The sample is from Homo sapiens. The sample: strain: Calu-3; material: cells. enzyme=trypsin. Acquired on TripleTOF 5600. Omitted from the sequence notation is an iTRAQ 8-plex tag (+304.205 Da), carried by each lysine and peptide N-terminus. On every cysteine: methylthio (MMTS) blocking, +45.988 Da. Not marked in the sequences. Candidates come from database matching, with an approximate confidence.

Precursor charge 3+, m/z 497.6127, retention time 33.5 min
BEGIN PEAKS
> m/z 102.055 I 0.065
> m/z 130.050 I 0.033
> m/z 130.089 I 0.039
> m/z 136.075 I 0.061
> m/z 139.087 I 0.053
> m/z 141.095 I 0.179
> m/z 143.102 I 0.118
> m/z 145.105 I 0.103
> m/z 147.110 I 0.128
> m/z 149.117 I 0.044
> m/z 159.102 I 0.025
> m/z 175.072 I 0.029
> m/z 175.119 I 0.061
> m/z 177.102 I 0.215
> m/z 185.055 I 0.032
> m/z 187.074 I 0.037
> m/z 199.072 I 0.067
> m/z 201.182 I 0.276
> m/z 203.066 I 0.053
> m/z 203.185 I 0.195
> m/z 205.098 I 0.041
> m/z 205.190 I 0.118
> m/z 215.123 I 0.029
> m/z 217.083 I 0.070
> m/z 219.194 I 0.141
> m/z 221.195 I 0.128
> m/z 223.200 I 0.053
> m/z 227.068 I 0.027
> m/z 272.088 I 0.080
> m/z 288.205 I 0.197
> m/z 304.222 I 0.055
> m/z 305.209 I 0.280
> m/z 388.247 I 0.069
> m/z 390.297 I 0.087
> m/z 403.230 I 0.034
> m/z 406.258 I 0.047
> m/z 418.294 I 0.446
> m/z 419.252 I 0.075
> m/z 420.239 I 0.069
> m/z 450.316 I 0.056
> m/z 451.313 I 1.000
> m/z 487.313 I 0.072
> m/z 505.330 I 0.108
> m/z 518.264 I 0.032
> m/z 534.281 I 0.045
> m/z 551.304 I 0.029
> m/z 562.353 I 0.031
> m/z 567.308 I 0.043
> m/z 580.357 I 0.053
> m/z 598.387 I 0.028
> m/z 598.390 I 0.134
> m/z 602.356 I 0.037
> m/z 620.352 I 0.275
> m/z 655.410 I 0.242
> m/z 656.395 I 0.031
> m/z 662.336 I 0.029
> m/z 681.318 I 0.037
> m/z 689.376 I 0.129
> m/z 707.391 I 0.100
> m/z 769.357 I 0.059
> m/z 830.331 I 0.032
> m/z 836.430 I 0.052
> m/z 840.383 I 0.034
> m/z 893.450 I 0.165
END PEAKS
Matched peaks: 451.313 [y1 +K], 598.387 [y2 +F], 655.410 [y3 +G], 418.294 [b1 +I], 505.330 [b2 +S], 620.352 [b3 +D], 707.391 [b4 +S], 836.430 [b5 +E], 893.450 [b6 +G], 487.313 [b2-H2O], 602.356 [b3-H2O], 689.376 [b4-H2O], 390.297 [a1], 175.072 [int. SD-CO], 177.102 [int. GF-CO], 185.055 [int. SD-H2O], 199.072 [int. SE-H2O], 203.066 [int. SD], 205.098 [int. GF], 217.083 [int. SE], 102.055 [E immonium]
Suggested sequence: ISDSEGFK, probability 99%
Molecular formula: C52[13C]14H107N15[15N]2O21
Theoretical neutral mass: 1489.8238 Da
Mass error: -5.0 ppm
Bond coverage: 7 of 7
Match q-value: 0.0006
Protein's organism: Homo sapiens
Measured neutral mass: 1489.816 Da